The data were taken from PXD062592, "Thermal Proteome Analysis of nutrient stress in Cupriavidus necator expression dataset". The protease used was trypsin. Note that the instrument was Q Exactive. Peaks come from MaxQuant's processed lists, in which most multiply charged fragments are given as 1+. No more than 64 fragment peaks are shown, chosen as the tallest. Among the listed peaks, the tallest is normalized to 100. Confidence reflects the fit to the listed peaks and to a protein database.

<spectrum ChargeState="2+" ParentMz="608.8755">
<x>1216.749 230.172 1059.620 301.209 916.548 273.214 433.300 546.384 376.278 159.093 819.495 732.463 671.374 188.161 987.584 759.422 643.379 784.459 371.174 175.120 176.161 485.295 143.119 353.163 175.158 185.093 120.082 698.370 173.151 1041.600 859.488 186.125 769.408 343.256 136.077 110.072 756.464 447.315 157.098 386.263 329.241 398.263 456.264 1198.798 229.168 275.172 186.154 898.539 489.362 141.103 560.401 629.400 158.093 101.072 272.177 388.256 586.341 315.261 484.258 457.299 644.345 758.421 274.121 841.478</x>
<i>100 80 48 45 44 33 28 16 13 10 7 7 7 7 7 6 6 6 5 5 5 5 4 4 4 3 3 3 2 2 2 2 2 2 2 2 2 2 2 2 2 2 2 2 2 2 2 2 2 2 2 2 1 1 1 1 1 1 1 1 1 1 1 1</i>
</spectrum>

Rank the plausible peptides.
[TMT6plex]-APSWLGK[TMT6plex] (99%)

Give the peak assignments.
| m/z | ion |
|---|---|
| 159.093 | immonium W |
| 230.172 | intact tag |
| 273.214 | a1 |
| 301.209 | b1 |
| 353.163 | int(PSW-18) |
| 371.174 | int(PSW) |
| 376.278 | y1 |
| 398.263 | b2 |
| 433.300 | y2 |
| 457.299 | a3 |
| 484.258 | int(PSWL) |
| 485.295 | b3 |
| 546.384 | y3 |
| 643.379 | a4 |
| 671.374 | b4 |
| 732.463 | y4 |
| 756.464 | a5 |
| 784.459 | b5 |
| 819.495 | y5 |
| 841.478 | b6 |
| 898.539 | y6-18 |
| 916.548 | y6 |
| 1216.749 | p |

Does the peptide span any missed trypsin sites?
No site was missed.

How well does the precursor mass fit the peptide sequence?
Calculated m/z: 608.8763; error: -1.4 ppm.